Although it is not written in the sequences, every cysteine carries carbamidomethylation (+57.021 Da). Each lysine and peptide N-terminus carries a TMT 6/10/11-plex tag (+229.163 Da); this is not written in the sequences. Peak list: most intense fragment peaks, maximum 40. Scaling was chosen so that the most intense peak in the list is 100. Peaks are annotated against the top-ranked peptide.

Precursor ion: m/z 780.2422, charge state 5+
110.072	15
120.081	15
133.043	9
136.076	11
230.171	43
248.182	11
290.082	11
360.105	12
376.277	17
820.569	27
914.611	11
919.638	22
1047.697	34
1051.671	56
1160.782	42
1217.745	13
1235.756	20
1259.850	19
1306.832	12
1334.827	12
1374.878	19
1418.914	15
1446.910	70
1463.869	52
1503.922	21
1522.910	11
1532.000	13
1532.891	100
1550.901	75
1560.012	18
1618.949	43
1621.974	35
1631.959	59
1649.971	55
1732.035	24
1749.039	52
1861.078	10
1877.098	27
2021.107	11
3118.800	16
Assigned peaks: immonium H at 110.072 | immonium C(cam) at 133.043 | intact tag at 230.171 | int(CE) at 290.082 | int(DED) at 360.105 | y1 at 376.277 | y3 at 820.569 | b4 at 914.611 | y4 at 919.638 | y5 at 1047.697 | b5 at 1051.671 | y6 at 1160.782 | b7-H2O at 1217.745 | b7 at 1235.756 | y7 at 1259.850 | a8 at 1306.832 | b8 at 1334.827 | y8 at 1374.878 | b9 at 1463.869 | y9 at 1503.922 | a10 at 1522.910 | b10-H2O at 1532.891 | b10 at 1550.901 | y10 at 1618.949 | a11 at 1621.974 | b11-H2O at 1631.959 | b11 at 1649.971 | y11 at 1732.035 | b12 at 1749.039 | y12 at 1861.078 | b13 at 1877.098 | y13 at 2021.107
Assignment: EVVKHPSVESVVQCEIDEDVIQVSKK, very high, 99%
Modified residues: only the fixed ones | Monoisotopic mass: 3896.1740 Da | Intensity explained: 85% | Bond coverage: 20 of 25 | Taxon: Homo sapiens | Precursor neutral mass: 3896.175 Da | Residues whose order the peaks leave open: E1-K4, P6-S7, S24-K25

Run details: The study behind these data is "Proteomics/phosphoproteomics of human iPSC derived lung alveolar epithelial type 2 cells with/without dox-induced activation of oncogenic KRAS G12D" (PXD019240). Sample: Homo sapiens. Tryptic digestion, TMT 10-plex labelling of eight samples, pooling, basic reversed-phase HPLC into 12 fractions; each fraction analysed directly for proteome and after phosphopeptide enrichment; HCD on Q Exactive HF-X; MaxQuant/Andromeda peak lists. Experimental condition: strain: iPSC line with NKX2-1 GFP and SFTPC tdTomato reporters; material: iPSC-derived alveolar epithelial type 2 cells; genotype: doxycycline-inducible KRAS G12D in AAVS1; extract: whole proteome; tmt mix: doxycycline vs vehicle. The enzyme used for digestion was trypsin. Run on Q Exactive HF-X. Charge deconvolution was applied to those fragments whose charge was readable.